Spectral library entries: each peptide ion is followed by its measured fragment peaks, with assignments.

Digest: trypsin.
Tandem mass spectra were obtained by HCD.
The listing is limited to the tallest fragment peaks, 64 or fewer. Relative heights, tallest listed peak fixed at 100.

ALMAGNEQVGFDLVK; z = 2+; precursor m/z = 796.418
101.071 17 "imm(Q)"; 102.055 6 "imm(E)"; 104.053 35 "imm(M)"; 110.071 96; 115.087 5;
120.081 34 "imm(F)"; 127.087 5; 129.066 5 "internal AG"; 129.102 31 "y1-H2O"; 130.086 14 "y1-NH3";
136.076 41; 147.113 29 "y1"; 155.082 6; 156.077 6; 157.134 47 "a2";
169.134 16; 171.149 7; 173.129 7; 175.090 8 "internal MA-CO"; 175.119 6;
178.134 6; 183.149 8; 185.129 42 "b2"; 185.165 6 "internal LV-CO"; 197.129 8;
200.103 5; 201.123 7; 203.085 9 "internal MA"; 211.145 6; 213.160 5 "internal LV";
215.139 100; 216.098 6 "internal NE-CO"; 217.136 5; 223.156 36; 226.119 5;
233.129 11; 235.120 5; 244.093 6 "internal NE"; 246.181 10 "y2"; 251.151 19;
261.123 8; 271.148 12; 316.169 17 "b3"; 320.125 10 "internal GFD"; 346.224 9;
359.266 8 "y3"; 364.235 7; 372.151 5 "internal NEQ"; 433.208 7 "internal GFDL"; 474.293 11 "y4";
532.277 7; 621.362 6 "y5"; 678.383 42 "y6"; 777.452 25 "y7"; 800.039 5;
800.374 7; 800.706 5; 888.483 11 "y8-NH3"; 905.510 10 "y8"; 1034.556 12 "y9";
1148.594 9 "y10"; 1205.618 35 "y11"; 1276.656 27 "y12"; 1407.696 11 "y13"
Match probability: 90%

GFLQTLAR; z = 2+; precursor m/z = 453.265
101.071 5 "imm(Q)"; 102.241 1; 103.054 1; 107.235 1; 112.087 2 "imm(R-NH3)";
116.070 2; 119.980 1; 120.081 57 "imm(F)"; 131.118 10; 144.425 1;
144.499 1; 157.108 2 "y1-H2O"; 158.093 4 "y1-NH3"; 162.170 1; 175.119 21 "y1";
176.644 1; 177.102 100 "a2"; 186.123 2; 187.145 3 "internal TL-CO"; 205.097 36 "b2";
212.103 2 "internal QT-H2O"; 215.140 3 "internal TL"; 225.124 4; 227.271 6; 227.286 2;
229.130 10 "y2-NH3"; 230.114 3 "internal QT"; 233.165 7 "internal FL-CO"; 242.150 13 "internal LQ"; 246.156 11 "y2";
255.149 2; 261.159 1 "internal FL"; 273.160 2; 276.666 3; 277.158 3;
285.672 11 "y5-H2O²⁺"; 308.161 2; 318.181 5 "b3"; 325.188 7 "internal LQT-H2O"; 326.172 2;
333.700 3; 342.214 9 "y3-NH3"; 342.710 1 "y6-NH3²⁺"; 343.197 3 "internal LQT"; 359.241 17 "y3";
396.225 1; 416.261 3; 425.252 2; 435.746 4; 442.278 5 "y4-H2O";
443.263 3 "y4-NH3"; 460.288 77 "y4"; 504.254 1; 526.312 1; 535.294 1;
553.310 5; 570.336 23 "y5-H2O"; 571.320 28 "y5-NH3"; 588.347 93 "y5"; 649.364 2;
666.396 6; 683.419 6 "y6-H2O"; 684.404 6 "y6-NH3"; 701.431 69 "y6"
Match probability: 99%

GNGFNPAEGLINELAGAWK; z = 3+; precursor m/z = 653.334
102.055 29 "imm(E)"; 104.053 8; 110.071 12; 120.081 49 "imm(F)"; 127.050 15;
129.102 22 "y1-H2O"; 130.086 15 "y1-NH3"; 136.076 14; 141.102 16 "internal PA-CO"; 143.118 14;
147.113 33 "y1"; 155.045 10 "b2-NH3"; 159.092 48 "imm(W)"; 167.081 7; 169.097 20 "internal PA";
172.072 20 "b2"; 177.102 10 "internal GF-CO"; 187.071 8 "internal EG"; 188.071 7; 199.181 8;
205.097 8 "internal GF"; 216.099 12 "internal NE-CO"; 221.092 9; 226.082 12 "internal NE-H2O"; 227.271 19;
228.135 16 "internal IN"; 229.093 15 "b3"; 244.092 23 "internal NE"; 280.166 7; 298.139 18 "internal PAE";
298.176 8; 319.140 9 "internal NGF"; 330.156 10; 331.140 25; 333.192 56 "y2";
355.162 24 "internal PAEG"; 357.177 20 "internal INE"; 404.229 15 "y3"; 412.183 8 "internal NPAE"; 428.156 24;
440.250 12; 455.167 10; 456.151 10; 461.251 54 "y4"; 468.245 13 "internal PAEGL";
472.191 12 "b5-H2O"; 473.181 12 "b5-NH3"; 490.206 12 "b5"; 532.288 83 "y5"; 540.303 17;
556.272 7; 645.372 62 "y6"; 774.415 35 "y7"; 826.349 18 "b9-H2O"; 827.337 17 "b9-NH3";
844.358 21 "b9"; 871.429 15 "y8-NH3"; 888.458 100 "y8"; 899.430 7; 939.433 17 "b10-H2O";
940.417 14 "b10-NH3"; 957.442 29 "b10"; 1001.542 30 "y9"; 1171.643 12 "y11"
Match probability: 99%

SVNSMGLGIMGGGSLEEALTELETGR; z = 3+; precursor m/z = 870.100
102.055 12 "imm(E)"; 104.053 8 "imm(M)"; 110.071 4; 136.076 4; 143.118 6;
159.113 20 "a2"; 175.119 8 "y1"; 184.072 4 "internal NS-H2O"; 187.108 11 "b2"; 197.129 4 "internal LT-H2O";
202.082 7 "internal NS"; 215.139 4 "internal LT"; 231.098 7 "internal TE"; 232.141 14 "y2"; 243.134 8 "internal LE";
259.091 6 "internal EE"; 301.151 8 "b3"; 316.162 4 "y3-NH3"; 330.129 4 "internal EEA"; 333.188 30 "y3";
370.172 10 "b4-H2O"; 372.178 4 "internal LEE"; 388.182 9 "b4"; 390.144 5 "internal NSMG"; 443.225 7;
462.231 28 "y4"; 485.219 4; 501.212 6 "b5-H2O"; 503.229 4; 558.235 7 "b6-H2O";
560.250 4; 575.315 44 "y5"; 630.272 5; 632.270 5; 671.319 6 "b7-H2O";
672.309 5 "b7-NH3"; 673.336 6; 686.347 5 "y6-H2O"; 689.331 5 "b7"; 704.358 41 "y6";
728.339 9 "b8-H2O"; 729.327 4 "b8-NH3"; 746.351 7 "b8"; 761.313 6; 787.400 6 "y7-H2O";
805.406 100 "y7"; 841.427 6 "b9-H2O"; 842.415 5 "b9-NH3"; 859.437 8 "b9"; 900.486 4 "y8-H2O";
918.490 54 "y8"; 931.422 5; 971.518 5 "y9-H2O"; 972.470 5 "b10-H2O"; 989.527 39 "y9";
1100.558 7 "y10-H2O"; 1101.538 4 "y10-NH3"; 1118.569 34 "y10"; 1229.601 7 "y11-H2O"; 1230.577 7;
1247.612 29 "y11"; 1268.727 4; 1360.698 7 "y12"; 1618.796 8 "y16"
Match probability: 90%

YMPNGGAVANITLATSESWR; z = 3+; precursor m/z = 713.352
101.071 9; 102.055 7 "imm(E)"; 110.071 22; 115.087 6; 120.081 27;
129.102 17; 130.065 6; 136.076 39 "imm(Y)"; 143.118 8; 147.113 10;
157.134 13 "internal LA-CO"; 158.093 7 "y1-NH3"; 159.092 10 "imm(W)"; 173.092 7 "internal AT"; 175.119 31 "y1";
185.129 7 "internal LA"; 186.087 12 "internal AN"; 187.145 19 "internal IT-CO"; 197.129 14 "internal IT-H2O"; 200.103 11;
200.140 7; 201.123 7; 212.103 11 "internal PN"; 215.139 13 "internal IT"; 219.113 58;
227.282 12; 249.159 6; 267.116 58 "a2"; 295.111 11 "b2"; 311.171 7;
344.172 6 "y2-NH3"; 361.198 9 "y2"; 365.182 6; 380.157 13; 397.183 11 "internal PNGGA";
397.713 12; 430.717 7; 439.230 26; 448.232 34 "y3"; 468.258 8;
479.226 6; 495.773 7; 496.251 23 "internal PNGGAV"; 567.287 18; 577.274 18 "y4";
664.305 47 "y5"; 681.331 29; 682.325 10; 691.289 6 "b7"; 765.353 74 "y6";
790.355 9 "b8"; 794.417 7; 818.377 19 "y7-H2O"; 836.390 100 "y7"; 861.398 7 "b9";
877.451 19; 895.465 7; 931.462 10 "y8-H2O"; 949.473 58 "y8"; 975.436 15 "b10";
1032.511 8 "y9-H2O"; 1050.522 51 "y9"; 1171.556 6 "b12-H2O"; 1348.681 8 "y12"
Match probability: 99%